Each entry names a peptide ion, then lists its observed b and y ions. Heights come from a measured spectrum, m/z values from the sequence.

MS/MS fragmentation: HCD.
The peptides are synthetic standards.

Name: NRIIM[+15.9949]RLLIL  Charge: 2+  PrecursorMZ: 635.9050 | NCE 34
132.102/35% <y1>
245.186/82% <y2>
271.151/100% <b2>
384.235/20% <b3>
400.732/42% <b6 2+>
457.274/18% <b7 2+>
497.319/38% <b4>
513.816/52% <b8 2+>
570.358/60% <b9 2+>
578.884/15% <y9 2+>
774.491/13% <y6>
887.575/35% <y7>
1000.659/38% <y8>

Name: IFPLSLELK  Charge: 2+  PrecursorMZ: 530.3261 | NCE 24
260.197/3% <y2>
261.160/23% <b2>
400.250/100% <y7 2+>
473.784/7% <y8 2+>
589.356/5% <y5>
702.440/3% <y6>
799.492/81% <y7>
946.561/2% <y8>

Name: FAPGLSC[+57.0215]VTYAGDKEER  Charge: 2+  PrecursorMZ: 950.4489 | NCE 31
175.119/4% <y1>
219.113/2% <b2>
304.162/7% <y2>
373.187/2% <b4>
433.204/2% <y3>
486.271/2% <b5>
561.299/11% <y4>
664.301/2% <y11 2+>
676.326/1% <y5>
707.817/6% <y12 2+>
733.334/9% <b7>
734.350/1% <b14 2+>
764.359/3% <y13 2+>
792.870/4% <y14 2+>
804.385/11% <y7>
832.402/10% <b8>
841.396/100% <y15 2+>
876.915/6% <y16 2+>
967.448/11% <y8>
1068.496/24% <y9>
1167.564/9% <y10>
1327.595/10% <y11>
1414.627/16% <y12>
1527.711/2% <y13>
1584.732/3% <y14>
1681.785/3% <y15>

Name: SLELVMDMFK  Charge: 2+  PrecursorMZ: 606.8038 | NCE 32
147.113/11% <y1>
201.123/100% <b2>
294.181/23% <y2>
330.166/58% <b3>
385.682/3% <y6 2+>
425.222/28% <y3>
443.250/13% <b4>
540.249/29% <y4>
542.318/2% <b5>
671.289/65% <y5>
770.358/65% <y6>
883.442/55% <y7>
1012.484/64% <y8>

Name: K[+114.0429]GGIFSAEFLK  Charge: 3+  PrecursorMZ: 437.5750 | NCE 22
147.113/10% <y1>
260.197/4% <y2>
300.167/3% <b2>
304.176/5% <y5 2+>
309.174/3% <b5 2+>
347.692/18% <y6 2+>
352.690/4% <b6 2+>
357.188/24% <b3>
407.265/12% <y3>
421.226/24% <y7 2+>
470.272/98% <b4>
536.308/33% <y4>
607.345/54% <y5>
617.341/41% <b5>
694.377/100% <y6>
704.373/20% <b6>
775.410/3% <b7>
841.445/25% <y7>

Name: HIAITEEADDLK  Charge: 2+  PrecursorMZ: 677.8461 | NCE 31
147.113/13% <y1>
251.150/85% <b2>
260.197/24% <y2>
322.187/19% <b3>
375.224/11% <y3>
397.706/2% <b7 2+>
433.224/1% <b8 2+>
435.271/11% <b4>
490.251/7% <y4>
536.319/3% <b5>
561.288/11% <y5>
665.362/5% <b6>
690.330/8% <y6>
794.404/7% <b7>
819.373/7% <y7>
865.441/3% <b8>
920.421/27% <y8>
980.468/4% <b9>
1033.505/16% <y9>
1095.495/19% <b10>
1104.542/100% <y10>
1208.579/4% <b11>
1217.626/18% <y11>